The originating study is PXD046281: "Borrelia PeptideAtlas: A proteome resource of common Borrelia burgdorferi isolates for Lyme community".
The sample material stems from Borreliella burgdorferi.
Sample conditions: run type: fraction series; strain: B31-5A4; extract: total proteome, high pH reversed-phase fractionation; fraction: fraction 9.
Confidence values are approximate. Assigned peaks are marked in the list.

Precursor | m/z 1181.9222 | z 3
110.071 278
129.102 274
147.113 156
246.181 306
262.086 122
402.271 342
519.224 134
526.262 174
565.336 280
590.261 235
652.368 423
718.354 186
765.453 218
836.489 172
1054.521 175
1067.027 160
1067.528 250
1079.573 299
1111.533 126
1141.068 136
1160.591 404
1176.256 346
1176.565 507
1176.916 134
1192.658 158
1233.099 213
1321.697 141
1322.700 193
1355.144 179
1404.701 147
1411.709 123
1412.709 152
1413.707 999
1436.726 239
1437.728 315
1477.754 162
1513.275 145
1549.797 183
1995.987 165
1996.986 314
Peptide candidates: unidentified
Observed mass: 3542.745 Da